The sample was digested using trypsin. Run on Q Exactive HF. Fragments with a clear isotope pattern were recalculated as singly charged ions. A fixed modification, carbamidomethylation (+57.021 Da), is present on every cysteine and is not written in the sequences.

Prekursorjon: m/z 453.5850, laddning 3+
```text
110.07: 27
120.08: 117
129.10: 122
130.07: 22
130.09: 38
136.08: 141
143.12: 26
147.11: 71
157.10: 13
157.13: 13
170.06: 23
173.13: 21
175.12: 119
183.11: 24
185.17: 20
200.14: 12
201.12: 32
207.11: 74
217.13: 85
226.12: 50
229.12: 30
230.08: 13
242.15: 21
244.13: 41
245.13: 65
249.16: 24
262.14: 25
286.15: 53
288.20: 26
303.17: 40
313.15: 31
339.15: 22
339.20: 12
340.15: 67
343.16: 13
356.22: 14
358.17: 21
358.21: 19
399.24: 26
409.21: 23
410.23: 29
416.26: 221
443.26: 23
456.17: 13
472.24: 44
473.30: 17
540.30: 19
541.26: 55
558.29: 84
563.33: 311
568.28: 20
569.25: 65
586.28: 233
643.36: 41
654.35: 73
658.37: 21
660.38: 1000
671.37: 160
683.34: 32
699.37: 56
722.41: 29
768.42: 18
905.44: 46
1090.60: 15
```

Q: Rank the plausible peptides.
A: LDKDNIPFLQR, 99%

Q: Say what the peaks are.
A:
120.08 imm F
175.12 y1
201.12 a2
217.13 int(PF-CO)
229.12 b2
230.08 int(DN)
242.15 int(LQ)
244.13 int(DK)
245.13 int(PF)
286.15 y2-NH3
303.17 y2
339.20 b3-H2O
343.16 int(DNI)
358.17 int(KDN)
358.21 int(IPF)
399.24 y3-NH3
416.26 y3
472.24 b4
558.29 a5
563.33 y4
568.28 b5-H2O
569.25 b5-NH3
586.28 b5
643.36 y5-NH3
660.38 y5
671.37 a6
699.37 b6

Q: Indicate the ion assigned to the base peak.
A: You are looking at y5 at m/z 660.38, which corresponds to the last 5 residues (PFLQR), charge 1+.